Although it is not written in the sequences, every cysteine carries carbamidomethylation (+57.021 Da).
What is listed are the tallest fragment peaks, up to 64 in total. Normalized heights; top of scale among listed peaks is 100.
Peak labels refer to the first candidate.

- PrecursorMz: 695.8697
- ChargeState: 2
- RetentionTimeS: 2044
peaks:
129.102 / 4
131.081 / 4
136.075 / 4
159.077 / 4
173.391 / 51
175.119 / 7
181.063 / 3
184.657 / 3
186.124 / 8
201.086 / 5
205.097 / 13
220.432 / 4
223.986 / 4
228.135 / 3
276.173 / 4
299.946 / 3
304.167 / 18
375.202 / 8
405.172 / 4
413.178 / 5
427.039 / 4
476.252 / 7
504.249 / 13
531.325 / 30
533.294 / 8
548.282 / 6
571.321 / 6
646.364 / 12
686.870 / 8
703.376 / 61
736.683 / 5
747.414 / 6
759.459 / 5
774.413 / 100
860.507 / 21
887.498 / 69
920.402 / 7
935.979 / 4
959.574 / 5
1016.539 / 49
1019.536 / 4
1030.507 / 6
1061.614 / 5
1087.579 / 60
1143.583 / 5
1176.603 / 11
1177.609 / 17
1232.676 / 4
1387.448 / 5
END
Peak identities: 175.119 y1 +R | 531.325 y5 | 703.376 y7 +GD | 774.413 y8 +A | 887.498 y9 +I | 1016.539 y10 +E | 1087.579 y11 +A | 205.097 b2 +FG | 304.167 b3 +V | 375.202 b4 +A | 504.249 b5 +E | 276.173 a3 | 476.252 a5 | 686.870 p-18(2+) | 201.086 int. AE | 228.135 int. GVA
Best hit: FGVAEIAGDGSVLR [almost certain, 99%]
Mods: none | Elemental formula: C61H99N17O20 | Calculated mass: 1389.7252 Da | Bonds covered: 8 of 13 | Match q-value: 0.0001 | Protein match: Glucose-1-phosphate thymidylyltransferase (rmlA, A0A0D8FY68) | Stretches of unproven order: F1-G2, G8-D9, G10-L13

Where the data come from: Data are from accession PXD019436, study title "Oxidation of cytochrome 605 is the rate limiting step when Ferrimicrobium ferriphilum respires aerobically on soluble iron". Organism(s): Ferrimicrobium acidiphilum DSM 19497. Recorded for this sample: run type: fraction series; strain: DSM 19497; material: cells; fraction: basic reverse phase fraction 10. The proteins underwent trypsin digestion. Measured on Orbitrap Fusion (HCD).